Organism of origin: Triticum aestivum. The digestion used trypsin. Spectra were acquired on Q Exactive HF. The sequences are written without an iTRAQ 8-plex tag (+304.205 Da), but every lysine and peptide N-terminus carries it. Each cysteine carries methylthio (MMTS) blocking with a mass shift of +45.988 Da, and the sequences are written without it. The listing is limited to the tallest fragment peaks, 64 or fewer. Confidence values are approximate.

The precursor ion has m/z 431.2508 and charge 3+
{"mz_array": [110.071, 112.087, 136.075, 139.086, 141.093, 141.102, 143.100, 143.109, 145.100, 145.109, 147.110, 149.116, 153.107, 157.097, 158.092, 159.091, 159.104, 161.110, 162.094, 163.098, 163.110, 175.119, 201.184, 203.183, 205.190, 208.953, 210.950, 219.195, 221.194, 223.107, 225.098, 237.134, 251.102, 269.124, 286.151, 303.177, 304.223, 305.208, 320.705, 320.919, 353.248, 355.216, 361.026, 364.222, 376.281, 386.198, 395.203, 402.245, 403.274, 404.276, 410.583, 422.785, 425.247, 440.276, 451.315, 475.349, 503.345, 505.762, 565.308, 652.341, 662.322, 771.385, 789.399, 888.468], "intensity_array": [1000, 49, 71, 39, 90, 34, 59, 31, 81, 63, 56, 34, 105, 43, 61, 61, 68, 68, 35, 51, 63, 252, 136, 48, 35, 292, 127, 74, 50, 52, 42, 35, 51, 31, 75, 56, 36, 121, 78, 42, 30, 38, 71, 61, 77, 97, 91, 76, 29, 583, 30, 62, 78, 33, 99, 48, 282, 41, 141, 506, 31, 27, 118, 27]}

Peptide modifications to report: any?
None.

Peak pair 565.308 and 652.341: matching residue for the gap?
The gap comes to 87.033. The residue that fits is serine (S), residue mass 87.032.

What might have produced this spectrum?
VVHSYVQR - 0.99

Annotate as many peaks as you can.
110.071 Imm-H | 112.087 Imm-R-NH3 | 136.075 Imm-Y | 158.092 y1-NH3 | 175.119 y1 | 223.107 int(SY-CO) | 225.098 int(HS) | 237.134 int(VH) | 251.102 int(SY) | 286.151 y2-NH3 | 303.177 y2 | 320.705 b3^2+ | 355.216 b4-H2O^2+ | 364.222 b4^2+ | 386.198 y6-H2O^2+ | 395.203 y6^2+ | 402.245 y3 | 404.276 b1 | 425.247 prec-H2O^3+ | 475.349 a2 | 503.345 b2 | 565.308 y4 | 652.341 y5 | 771.385 y6-H2O | 789.399 y6 | 888.468 y7